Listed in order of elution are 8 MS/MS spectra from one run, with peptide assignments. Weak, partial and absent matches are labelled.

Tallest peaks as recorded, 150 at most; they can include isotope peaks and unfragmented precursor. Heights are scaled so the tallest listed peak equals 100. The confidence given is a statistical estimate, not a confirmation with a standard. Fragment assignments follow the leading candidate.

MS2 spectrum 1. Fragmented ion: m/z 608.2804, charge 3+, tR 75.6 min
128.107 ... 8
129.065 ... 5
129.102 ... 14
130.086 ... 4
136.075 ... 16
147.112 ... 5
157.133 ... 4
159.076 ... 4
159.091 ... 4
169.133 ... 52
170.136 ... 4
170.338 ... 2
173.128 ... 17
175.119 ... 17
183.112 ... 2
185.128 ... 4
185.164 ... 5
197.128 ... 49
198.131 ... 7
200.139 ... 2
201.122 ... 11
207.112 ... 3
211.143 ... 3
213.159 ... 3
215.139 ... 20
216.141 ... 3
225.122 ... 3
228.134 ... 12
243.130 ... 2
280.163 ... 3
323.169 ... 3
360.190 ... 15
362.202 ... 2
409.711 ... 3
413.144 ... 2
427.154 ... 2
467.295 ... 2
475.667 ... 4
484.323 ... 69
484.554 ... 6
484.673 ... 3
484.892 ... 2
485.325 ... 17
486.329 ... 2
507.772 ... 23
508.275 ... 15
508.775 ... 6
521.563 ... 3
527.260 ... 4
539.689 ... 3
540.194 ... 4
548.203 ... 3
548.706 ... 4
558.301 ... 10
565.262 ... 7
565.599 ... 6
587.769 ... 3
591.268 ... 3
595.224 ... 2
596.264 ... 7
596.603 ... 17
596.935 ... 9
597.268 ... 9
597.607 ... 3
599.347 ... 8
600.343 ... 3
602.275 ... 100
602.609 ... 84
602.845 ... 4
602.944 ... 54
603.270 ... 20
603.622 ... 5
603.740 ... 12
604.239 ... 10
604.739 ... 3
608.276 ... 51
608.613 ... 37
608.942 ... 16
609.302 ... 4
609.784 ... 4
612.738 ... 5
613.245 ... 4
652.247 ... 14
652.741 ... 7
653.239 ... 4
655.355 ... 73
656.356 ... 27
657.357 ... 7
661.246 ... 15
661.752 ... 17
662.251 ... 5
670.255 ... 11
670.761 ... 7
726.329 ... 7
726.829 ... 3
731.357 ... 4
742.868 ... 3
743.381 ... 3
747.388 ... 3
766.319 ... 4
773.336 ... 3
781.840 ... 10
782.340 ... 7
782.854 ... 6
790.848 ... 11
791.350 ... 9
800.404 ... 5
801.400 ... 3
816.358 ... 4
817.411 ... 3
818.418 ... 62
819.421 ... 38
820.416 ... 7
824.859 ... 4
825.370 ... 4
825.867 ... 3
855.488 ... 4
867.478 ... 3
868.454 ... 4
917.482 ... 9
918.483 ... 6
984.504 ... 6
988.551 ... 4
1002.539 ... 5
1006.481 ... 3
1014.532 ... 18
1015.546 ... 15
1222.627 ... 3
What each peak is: 175.12 y1+ +R | 484.32 y4+ +PLV | 599.35 y5+ +D | 855.49 y7+ +QK | 726.33 y11++ | 484.55 y11+++ | 790.85 y12++ +E | 565.26 y13+++ +I | 243.13 b2+ +EI | 612.74 b9++ | 670.26 b10++ +D | 824.86 b13++ +PLV | 467.30 y4-NH3+ | 781.84 y12-H2O++ | 225.12 b2-H2O+ | 603.74 b9-H2O++ | 661.25 b10-H2O++ | 661.75 b10-NH3++ | 766.32 b12-H2O++ | 816.36 b13-NH3++ | 215.14 a2+ | 602.28 precursor-H2O+++ | 608.28 precursor+++ | 159.09 immonium W | 216.14 a2+ isotope | 484.89 y11+++ isotope | 565.60 y13+++ isotope | 602.61 precursor-H2O+++ isotope | 602.94 precursor-H2O+++ 2nd isotope | 604.24 b9-H2O++ isotope | 604.74 b9-H2O++ 2nd isotope | 608.61 precursor+++ isotope | 608.94 precursor+++ 2nd isotope | 613.25 b9++ isotope | 662.25 b10-NH3++ isotope | 670.76 b10++ isotope | 726.83 y11++ isotope | 782.34 y12-H2O++ isotope | 791.35 y12++ isotope
Sequence: EIENEWEQKDPLVR with a calcium ion in place of two protons (+37.947 Da); the site is not settled
Conf.: very low, 35%
Neutral mass: 1821.819 Da

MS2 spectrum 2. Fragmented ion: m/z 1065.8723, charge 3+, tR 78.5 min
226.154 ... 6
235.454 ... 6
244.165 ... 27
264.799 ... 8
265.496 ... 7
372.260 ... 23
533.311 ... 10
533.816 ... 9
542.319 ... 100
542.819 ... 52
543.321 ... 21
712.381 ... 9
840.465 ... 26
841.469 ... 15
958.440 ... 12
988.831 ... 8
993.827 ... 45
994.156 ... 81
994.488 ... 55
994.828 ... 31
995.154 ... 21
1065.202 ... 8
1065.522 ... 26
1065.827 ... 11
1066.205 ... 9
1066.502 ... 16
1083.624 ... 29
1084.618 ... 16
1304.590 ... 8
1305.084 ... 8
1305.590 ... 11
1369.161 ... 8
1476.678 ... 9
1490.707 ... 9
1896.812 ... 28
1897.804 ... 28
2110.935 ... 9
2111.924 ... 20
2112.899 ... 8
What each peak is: 244.17 y2+ +PK | 372.26 y3+ +K | 1083.62 y9+ | 542.32 y9++ | 993.83 y25+++ | 2110.94 b18+ | 226.15 y2-H2O+ | 533.31 y9-H2O++ | 1065.20 precursor+++ | 712.38 PRPVFD internal | 533.82 y9-H2O++ isotope | 542.82 y9++ isotope | 543.32 y9++ 2nd isotope | 994.16 y25+++ isotope | 994.49 y25+++ 2nd isotope | 994.83 y25+++ 3rd isotope | 2111.92 b18+ isotope
Sequence: TLPPQHQNQQPGFEYVMDPRPVFDKPK with an M+2 precursor
Conf.: low, 55%
Neutral mass: 3194.595 Da (M+2 peak)

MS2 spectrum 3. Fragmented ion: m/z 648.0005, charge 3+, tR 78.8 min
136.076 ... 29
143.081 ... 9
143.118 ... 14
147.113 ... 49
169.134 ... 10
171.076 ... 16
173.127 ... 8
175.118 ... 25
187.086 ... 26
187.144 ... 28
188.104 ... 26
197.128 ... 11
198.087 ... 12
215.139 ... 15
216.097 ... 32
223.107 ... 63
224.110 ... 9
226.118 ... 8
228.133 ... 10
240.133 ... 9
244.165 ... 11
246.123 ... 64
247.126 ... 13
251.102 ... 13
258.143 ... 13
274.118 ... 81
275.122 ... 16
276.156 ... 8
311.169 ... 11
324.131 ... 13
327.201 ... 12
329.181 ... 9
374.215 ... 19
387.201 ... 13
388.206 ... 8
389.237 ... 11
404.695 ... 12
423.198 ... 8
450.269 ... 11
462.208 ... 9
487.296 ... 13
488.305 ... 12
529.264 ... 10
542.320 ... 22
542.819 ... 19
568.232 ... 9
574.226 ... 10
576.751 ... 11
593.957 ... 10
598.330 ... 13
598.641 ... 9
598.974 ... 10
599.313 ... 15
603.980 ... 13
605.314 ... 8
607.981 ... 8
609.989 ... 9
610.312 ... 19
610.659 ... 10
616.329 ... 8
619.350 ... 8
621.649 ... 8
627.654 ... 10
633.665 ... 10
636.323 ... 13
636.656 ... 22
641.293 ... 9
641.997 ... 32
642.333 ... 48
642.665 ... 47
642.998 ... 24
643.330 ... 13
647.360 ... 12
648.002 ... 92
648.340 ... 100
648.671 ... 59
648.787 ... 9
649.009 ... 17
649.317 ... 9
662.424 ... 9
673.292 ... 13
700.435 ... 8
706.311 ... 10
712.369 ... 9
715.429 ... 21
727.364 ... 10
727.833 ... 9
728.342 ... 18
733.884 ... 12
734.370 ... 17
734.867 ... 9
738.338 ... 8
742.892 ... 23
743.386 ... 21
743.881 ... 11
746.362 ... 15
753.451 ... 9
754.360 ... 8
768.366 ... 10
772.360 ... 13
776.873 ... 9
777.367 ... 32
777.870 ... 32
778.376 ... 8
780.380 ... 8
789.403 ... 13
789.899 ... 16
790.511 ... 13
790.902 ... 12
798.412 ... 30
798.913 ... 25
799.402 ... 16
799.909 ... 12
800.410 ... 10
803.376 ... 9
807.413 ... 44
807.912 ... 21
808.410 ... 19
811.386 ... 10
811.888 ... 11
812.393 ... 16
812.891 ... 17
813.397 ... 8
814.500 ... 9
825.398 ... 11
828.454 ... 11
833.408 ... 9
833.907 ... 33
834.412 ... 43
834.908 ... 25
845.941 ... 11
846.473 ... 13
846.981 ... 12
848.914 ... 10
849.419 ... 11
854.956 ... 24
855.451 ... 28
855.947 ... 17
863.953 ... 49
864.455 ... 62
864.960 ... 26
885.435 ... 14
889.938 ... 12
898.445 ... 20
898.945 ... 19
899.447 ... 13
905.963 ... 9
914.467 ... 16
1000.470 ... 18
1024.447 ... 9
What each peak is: 147.11 y1+ +K | 450.27 y4+ +FGV | 662.42 y6+ +IV | 790.51 y7+ +K | 742.89 y13++ | 807.41 y14++ +E | 863.95 y15++ +L | 914.47 y16++ +T | 609.99 y16+++ | 216.10 b2+ +NT | 329.18 b3+ +L | 529.26 b5+ +EA | 462.21 b8++ +IKD[Cation:Ca] | 576.75 b10++ +ND | 848.91 b15++ | 898.45 b16++ +V | 733.88 y13-H2O++ | 734.37 y13-NH3++ | 798.41 y14-H2O++ | 854.96 y15-H2O++ | 855.45 y15-NH3++ | 905.96 y16-NH3++ | 198.09 b2-H2O+ | 311.17 b3-H2O+ | 568.23 b10-NH3++ | 811.39 b14-H2O++ | 811.89 b14-NH3++ | 889.94 b16-NH3++ | 188.10 a2+ | 642.00 precursor-H2O+++ | 648.00 precursor+++ | 642.33 precursor-H2O+++ isotope | 642.67 precursor-H2O+++ 2nd isotope | 643.00 precursor-H2O+++ 3rd isotope | 648.34 precursor+++ isotope | 648.67 precursor+++ 2nd isotope | 649.01 precursor+++ 3rd isotope | 734.87 y13-NH3++ isotope | 798.91 y14-H2O++ isotope | 807.91 y14++ isotope | 808.41 y14++ 2nd isotope | 812.39 b14-NH3++ isotope | 812.89 b14-NH3++ 2nd isotope | 813.40 b14-NH3++ 3rd isotope | 849.42 b15++ isotope | 855.95 y15-NH3++ isotope | 864.46 y15++ isotope | 864.96 y15++ 2nd isotope | 898.95 b16++ isotope | 899.45 b16++ 2nd isotope
Sequence: NTLEAIKDNDKIVFGVK with a calcium ion in place of two protons (+37.947 Da); the site is not settled
Conf.: fairly high, 90%
Species: Bacillus atrophaeus
Neutral mass: 1940.980 Da

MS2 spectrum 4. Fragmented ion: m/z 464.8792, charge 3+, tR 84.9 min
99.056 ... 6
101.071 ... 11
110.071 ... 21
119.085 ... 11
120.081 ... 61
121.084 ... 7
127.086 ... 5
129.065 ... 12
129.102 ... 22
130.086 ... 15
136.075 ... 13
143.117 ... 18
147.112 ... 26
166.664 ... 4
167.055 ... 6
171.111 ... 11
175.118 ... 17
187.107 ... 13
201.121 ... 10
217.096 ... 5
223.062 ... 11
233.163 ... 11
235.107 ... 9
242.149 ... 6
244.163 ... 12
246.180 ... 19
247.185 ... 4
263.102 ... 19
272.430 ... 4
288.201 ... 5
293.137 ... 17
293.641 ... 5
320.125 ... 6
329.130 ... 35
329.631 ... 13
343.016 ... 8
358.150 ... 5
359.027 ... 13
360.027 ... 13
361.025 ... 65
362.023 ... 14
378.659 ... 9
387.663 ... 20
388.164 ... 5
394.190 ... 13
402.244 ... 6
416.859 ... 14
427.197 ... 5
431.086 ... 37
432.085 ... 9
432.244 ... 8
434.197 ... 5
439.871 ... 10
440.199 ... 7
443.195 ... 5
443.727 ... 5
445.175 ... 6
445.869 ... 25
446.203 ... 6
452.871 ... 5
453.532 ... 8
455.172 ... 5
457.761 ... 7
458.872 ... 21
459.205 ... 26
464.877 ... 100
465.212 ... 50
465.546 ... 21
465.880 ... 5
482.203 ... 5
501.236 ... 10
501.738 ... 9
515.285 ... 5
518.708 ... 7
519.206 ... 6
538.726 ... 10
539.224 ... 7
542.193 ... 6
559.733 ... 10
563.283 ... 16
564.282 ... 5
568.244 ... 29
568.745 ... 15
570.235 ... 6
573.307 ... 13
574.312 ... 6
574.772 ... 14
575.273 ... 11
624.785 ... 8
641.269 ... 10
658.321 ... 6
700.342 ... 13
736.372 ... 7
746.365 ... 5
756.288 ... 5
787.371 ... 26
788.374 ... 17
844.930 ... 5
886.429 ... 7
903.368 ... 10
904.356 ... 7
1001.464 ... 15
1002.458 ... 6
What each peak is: 175.12 y1+ +R | 288.20 y2+ +I | 402.24 y3+ +N | 573.31 y5+ +GN | 736.37 y6+ +Y | 445.18 y7++ +D[Cation:Ca] | 518.71 y8++ +F | 568.24 y9++ +V | 624.79 y10++ +I | 416.86 y10+++ | 445.87 y11+++ +S | 559.73 y9-NH3++ | 458.87 precursor-H2O+++ | 459.21 precursor-NH3+++ | 464.88 precursor+++ | 120.08 immonium F | 136.08 immonium Y | 121.08 immonium F isotope | 446.20 y11+++ isotope | 465.21 precursor+++ isotope | 465.55 precursor+++ 2nd isotope | 465.88 precursor+++ 3rd isotope | 519.21 y8++ isotope | 568.75 y9++ isotope | 574.31 y5+ isotope
Sequence: GSIVFDYGNNIR + a calcium ion in place of two protons (+37.947 Da) (site open)
Conf.: medium, 75%
Neutral mass: 1391.616 Da

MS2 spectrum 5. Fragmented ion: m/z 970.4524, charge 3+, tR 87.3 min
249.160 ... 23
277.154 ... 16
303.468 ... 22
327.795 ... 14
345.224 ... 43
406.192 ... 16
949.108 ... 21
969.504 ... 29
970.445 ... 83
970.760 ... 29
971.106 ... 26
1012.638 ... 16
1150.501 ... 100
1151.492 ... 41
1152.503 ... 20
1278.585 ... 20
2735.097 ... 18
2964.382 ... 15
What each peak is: 345.22 y3+ +GIR | 1150.50 y10+ | 1278.59 y11+ +K | 277.15 b2+ +LY | 406.19 b3+ +E | 249.16 a2+
Sequence: LYEVM[Oxidation]QEKDAIYMKPDFSDEDGIR with an M+1 precursor
Conf.: very low, 35%
Not ruled out: LYEVMQEKDAIYM[Oxidation]KPDFSDEDGIR with an M+1 precursor, very low, 25%
Same sequence; the site is what is uncertain.
Neutral mass: 2908.335 Da (M+1 peak)

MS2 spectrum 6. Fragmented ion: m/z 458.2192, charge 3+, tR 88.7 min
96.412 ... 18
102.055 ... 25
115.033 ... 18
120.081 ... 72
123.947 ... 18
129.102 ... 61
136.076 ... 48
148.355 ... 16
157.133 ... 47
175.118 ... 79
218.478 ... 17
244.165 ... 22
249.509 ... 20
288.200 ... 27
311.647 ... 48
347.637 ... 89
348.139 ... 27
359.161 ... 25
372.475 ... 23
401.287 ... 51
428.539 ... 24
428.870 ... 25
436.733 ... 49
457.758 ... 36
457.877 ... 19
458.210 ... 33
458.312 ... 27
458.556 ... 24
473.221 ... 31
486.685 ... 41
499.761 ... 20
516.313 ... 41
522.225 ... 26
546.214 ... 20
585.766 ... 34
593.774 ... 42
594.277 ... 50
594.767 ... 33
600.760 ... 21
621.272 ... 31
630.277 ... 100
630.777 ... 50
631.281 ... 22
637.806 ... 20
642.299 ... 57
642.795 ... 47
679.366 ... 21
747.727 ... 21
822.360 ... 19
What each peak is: 175.12 y1+ +R | 288.20 y2+ +I | 401.29 y3+ +I | 516.31 y4+ +D | 679.37 y5+ +Y | 473.22 y7++ +ID[Cation:Ca] | 594.77 y9++ +QD | 630.28 y10++ +A | 522.23 y8-NH3++ | 585.77 y9-H2O++ | 621.27 y10-H2O++ | 157.13 a2+ | 136.08 immonium Y | 630.78 y10++ isotope | 631.28 y10++ 2nd isotope
Sequence: IAQDIDYDIIR and a calcium ion in place of two protons (+37.947 Da), position not fixed by the fragments
Conf.: fairly high, 90%
Species: Bacillus atrophaeus
Neutral mass: 1371.636 Da

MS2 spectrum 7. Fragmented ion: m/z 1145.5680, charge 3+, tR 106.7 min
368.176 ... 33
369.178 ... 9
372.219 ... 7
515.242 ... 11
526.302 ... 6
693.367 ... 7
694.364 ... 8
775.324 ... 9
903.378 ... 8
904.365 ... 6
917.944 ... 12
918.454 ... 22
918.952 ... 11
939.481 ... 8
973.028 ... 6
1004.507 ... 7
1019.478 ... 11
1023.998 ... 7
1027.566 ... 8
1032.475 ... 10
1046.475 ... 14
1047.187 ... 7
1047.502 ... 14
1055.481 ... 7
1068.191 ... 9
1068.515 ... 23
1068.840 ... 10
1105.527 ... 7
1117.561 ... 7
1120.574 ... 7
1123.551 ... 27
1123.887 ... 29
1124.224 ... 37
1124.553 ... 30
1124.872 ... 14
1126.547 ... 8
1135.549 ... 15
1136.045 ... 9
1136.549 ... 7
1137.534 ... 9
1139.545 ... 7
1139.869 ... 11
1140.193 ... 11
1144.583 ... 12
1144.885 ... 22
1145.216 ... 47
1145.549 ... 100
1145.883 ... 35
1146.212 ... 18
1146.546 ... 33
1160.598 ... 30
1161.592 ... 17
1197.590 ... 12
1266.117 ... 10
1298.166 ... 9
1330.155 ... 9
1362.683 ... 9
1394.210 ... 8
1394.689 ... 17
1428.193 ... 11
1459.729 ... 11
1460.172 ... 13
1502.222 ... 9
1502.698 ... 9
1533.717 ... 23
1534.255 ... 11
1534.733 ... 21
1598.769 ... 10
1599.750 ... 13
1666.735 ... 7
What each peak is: 693.37 y7+ | 1160.60 y11+ | 1599.75 y14+ +Q[Deamidated]M[Oxidation]Y | 1019.48 y18++ | 1197.59 y21++ +SLR | 1266.12 y22++ +H | 1330.16 y23++ +Q | 1394.69 y24++ +E | 1533.72 y26++ +FM | 1068.52 y27+++ +H | 368.18 b3+ +MVH | 515.24 b4+ +F | 775.32 b6+ +ME | 903.38 b7+ +Q | 917.94 b15++ | 1137.53 b18++ +Q[Deamidated]M[Oxidation]Y | 1298.17 y23-CH4SO++ | 1362.68 y24-CH4SO++ | 1047.50 b17-NH3++ | 1123.89 precursor-CH4SO+++ | 1139.55 precursor-NH3+++ | 1145.22 precursor+++ | 369.18 b3+ isotope | 694.36 y7+ isotope | 918.45 b15++ isotope | 918.95 b15++ 2nd isotope | 1068.84 y27+++ isotope | 1124.22 precursor-CH4SO+++ isotope | 1124.55 precursor-CH4SO+++ 2nd isotope | 1145.55 precursor+++ isotope | 1145.88 precursor+++ 2nd isotope | 1146.21 precursor+++ 3rd isotope | 1161.59 y11+ isotope
Sequence: MVHFMEQHSLRPIIDQ[Deamidated]M[Oxidation]YPLQEAAAAFSR with an M+1 precursor
Conf.: medium, 70%
Not ruled out: MVHFMEQ[Deamidated]HSLRPIIDQM[Oxidation]YPLQEAAAAFSR with an M+1 precursor, very low, 10%; MVHFMEQHSLRPIIDQM[Oxidation]YPLQEAAAAFSR with an M+2 precursor, very low, 10%
Either deamidation, or the instrument picked a heavier isotope.
Species: Bacillus atrophaeus
Neutral mass: 3433.682 Da (M+1 peak)

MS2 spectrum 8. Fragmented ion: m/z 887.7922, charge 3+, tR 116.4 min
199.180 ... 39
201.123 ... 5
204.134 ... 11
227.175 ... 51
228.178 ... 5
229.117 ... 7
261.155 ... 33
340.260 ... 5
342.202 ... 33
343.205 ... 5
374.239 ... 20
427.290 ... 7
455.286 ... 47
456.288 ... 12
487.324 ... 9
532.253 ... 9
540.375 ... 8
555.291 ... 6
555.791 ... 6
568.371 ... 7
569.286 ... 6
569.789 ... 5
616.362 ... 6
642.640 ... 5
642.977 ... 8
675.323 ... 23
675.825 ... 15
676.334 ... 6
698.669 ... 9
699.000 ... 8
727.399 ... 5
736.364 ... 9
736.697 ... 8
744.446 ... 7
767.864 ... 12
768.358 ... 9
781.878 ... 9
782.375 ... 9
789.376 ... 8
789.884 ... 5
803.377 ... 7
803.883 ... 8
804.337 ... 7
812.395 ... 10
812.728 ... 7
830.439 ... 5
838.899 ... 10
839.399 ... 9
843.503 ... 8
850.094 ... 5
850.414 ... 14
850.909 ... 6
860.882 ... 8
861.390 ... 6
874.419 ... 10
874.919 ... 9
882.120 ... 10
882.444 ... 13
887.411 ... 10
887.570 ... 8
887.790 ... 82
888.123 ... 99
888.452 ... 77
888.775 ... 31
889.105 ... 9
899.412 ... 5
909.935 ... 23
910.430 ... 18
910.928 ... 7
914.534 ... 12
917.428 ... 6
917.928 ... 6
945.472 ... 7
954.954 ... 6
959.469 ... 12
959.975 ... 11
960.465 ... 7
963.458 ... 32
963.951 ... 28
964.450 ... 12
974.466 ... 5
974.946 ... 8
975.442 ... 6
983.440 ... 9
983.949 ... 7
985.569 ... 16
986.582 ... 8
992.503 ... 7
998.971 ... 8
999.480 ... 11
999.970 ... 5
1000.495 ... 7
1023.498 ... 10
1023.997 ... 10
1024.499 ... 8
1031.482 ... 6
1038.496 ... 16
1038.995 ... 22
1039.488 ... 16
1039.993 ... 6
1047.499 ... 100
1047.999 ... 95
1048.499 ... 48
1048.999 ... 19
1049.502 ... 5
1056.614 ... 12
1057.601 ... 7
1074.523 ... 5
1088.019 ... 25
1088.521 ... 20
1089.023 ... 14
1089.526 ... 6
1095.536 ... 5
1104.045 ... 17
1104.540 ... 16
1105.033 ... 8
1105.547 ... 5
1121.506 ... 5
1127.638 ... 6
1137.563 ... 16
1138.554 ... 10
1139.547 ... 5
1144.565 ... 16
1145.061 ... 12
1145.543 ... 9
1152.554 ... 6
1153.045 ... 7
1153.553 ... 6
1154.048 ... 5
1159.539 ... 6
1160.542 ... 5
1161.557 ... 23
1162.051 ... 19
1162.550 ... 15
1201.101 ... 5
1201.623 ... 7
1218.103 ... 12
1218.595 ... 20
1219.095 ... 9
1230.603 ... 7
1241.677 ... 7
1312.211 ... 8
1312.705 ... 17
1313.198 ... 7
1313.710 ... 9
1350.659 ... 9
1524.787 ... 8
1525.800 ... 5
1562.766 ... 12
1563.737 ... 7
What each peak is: 204.13 y2+ +GK | 261.16 y3+ +G | 374.24 y4+ +L | 487.32 y5+ +L | 616.36 y6+ +E | 843.50 y8+ +VQ | 914.53 y9+ +A | 985.57 y10+ +A | 1056.61 y11+ +A | 1127.64 y12+ +A | 1241.68 y13+ +N | 1312.71 y14+ +A | 1524.79 y16+ +PD | 963.46 y19++ +PE[Cation:K]H | 998.97 y20++ +A | 1047.50 y21++ +P | 1104.05 y22++ +L | 1161.56 y23++ +D | 1218.10 y24++ +I | 812.40 y24+++ | 850.09 y25+++ +L | 227.18 b2+ +LL | 340.26 b3+ +I | 455.29 b4+ +D | 568.37 b5+ +L | 1137.56 b10+ | 569.29 b10++ | 675.32 b12++ +PD | 767.86 b14++ +AN | 803.38 b15++ +A | 838.90 b16++ +A | 874.42 b17++ +A | 909.94 b18++ +A | 959.47 b19++ +V | 1023.50 b20++ +Q | 1088.02 b21++ +E | 1144.57 b22++ +L | 1201.10 b23++ +L | 727.40 y7-NH3+ | 954.95 y19-NH3++ | 1038.50 y21-H2O++ | 1039.00 y21-NH3++ | 1095.54 y22-NH3++ | 1152.55 y23-H2O++ | 199.18 a2+ | 427.29 a4+ | 540.38 a5+ | 882.12 precursor-NH3+++ | 887.79 precursor+++ | 201.12 ID-CO internal | 229.12 ID internal | 342.20 LID internal | 228.18 b2+ isotope | 343.21 LID internal isotope | 456.29 b4+ isotope | 569.79 b10++ isotope | 675.83 b12++ isotope | 803.88 b15++ isotope | 812.73 y24+++ isotope | 839.40 b16++ isotope | 874.92 b17++ isotope | 888.12 precursor+++ isotope | 888.45 precursor+++ 2nd isotope | 910.43 b18++ isotope | 910.93 b18++ 2nd isotope | 959.98 b19++ isotope | 963.95 y19++ isotope | 964.45 y19++ 2nd isotope | 999.48 y20++ isotope | 1024.00 b20++ isotope | 1024.50 b20++ 2nd isotope | 1039.49 y21-NH3++ isotope | 1039.99 y21-NH3++ 2nd isotope | 1048.00 y21++ isotope | 1048.50 y21++ 2nd isotope | 1049.00 y21++ 3rd isotope | 1088.52 b21++ isotope | 1089.02 b21++ 2nd isotope | 1089.53 b21++ 3rd isotope | 1104.54 y22++ isotope | 1105.03 y22++ 2nd isotope | 1145.06 b22++ isotope | 1162.05 y23++ isotope | 1162.55 y23++ 2nd isotope | 1218.60 y24++ isotope | 1219.10 y24++ 2nd isotope | 1313.71 y14+ isotope | 1525.80 y16+ isotope
Sequence: LLIDLPAPEHPDANAAAAVQELLGGK and a potassium ion in place of a proton (+37.956 Da), position not fixed by the fragments
Conf.: fairly high, 90%
Species: Bacillus atrophaeus
Neutral mass: 2660.355 Da

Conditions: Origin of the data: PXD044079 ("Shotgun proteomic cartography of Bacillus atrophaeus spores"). Sampled organism(s): Bacillus atrophaeus ATCC 9372. Experimental condition: strain: ATCC 9372; material: spores; extract: SDS-PAGE single band, trypsin digest. Digest: trypsin. Measurements were performed with Q Exactive HF as the instrument.